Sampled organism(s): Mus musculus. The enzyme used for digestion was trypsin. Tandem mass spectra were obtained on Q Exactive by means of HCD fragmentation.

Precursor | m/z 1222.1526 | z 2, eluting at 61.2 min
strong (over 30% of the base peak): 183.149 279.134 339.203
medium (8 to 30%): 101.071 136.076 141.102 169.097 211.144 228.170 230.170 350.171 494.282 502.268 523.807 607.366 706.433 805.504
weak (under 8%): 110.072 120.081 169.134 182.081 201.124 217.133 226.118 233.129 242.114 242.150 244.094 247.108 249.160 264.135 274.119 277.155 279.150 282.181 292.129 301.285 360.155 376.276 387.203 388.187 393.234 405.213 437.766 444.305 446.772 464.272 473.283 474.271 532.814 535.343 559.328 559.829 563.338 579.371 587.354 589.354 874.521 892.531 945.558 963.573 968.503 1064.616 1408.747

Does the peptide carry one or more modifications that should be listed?
Yes, the peptide bears a TMT 6/10/11-plex tag on the N-terminus.

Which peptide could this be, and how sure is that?
[TMT6plex]-YTIVVSATASDAAPLQYLAPY
Posterior probability: 0.99
Also possible: n/a

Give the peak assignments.
| m/z | ion |
|---|---|
| 182.081 | y1+ |
| 279.134 | y2+ |
| 350.171 | y3+ |
| 393.234 | b1+ |
| 494.282 | b2+ |
| 607.366 | b3+ |
| 706.433 | b4+ |
| 805.504 | b5+ |
| 892.531 | b6+ |
| 963.573 | b7+ |
| 1064.616 | b8+ |
| 1408.747 | b12+ |
| 589.354 | b3-H2O+ |
| 874.521 | b6-H2O+ |
| 945.558 | b7-H2O+ |
| 579.371 | a3+ |
| 141.102 | internal-AP-CO |
| 169.097 | internal-AP |
| 183.149 | internal-PL-CO |
| 211.144 | internal-PL |
| 242.150 | internal-LQ |
| 249.160 | internal-YL-CO |
| 264.135 | internal-QY-CO |
| 277.155 | internal-YL |
| 282.181 | internal-APL |
| 292.129 | internal-QY |
| 339.203 | internal-PLQ |
| 405.213 | internal-LQY |
| 502.268 | internal-PLQY |
| 101.071 | imm. Q |
| 136.076 | imm. Y |
| 230.170 | tag ion |

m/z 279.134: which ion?
The ion y2+ gives the peak at m/z 279.134; it corresponds to the last 2 residues (PY), charge 1+.

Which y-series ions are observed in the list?
y1, y2 and y3.

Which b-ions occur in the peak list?
b1, b2, b3, b4, b5, b6, b7, b8 and b12.

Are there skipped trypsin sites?
None present.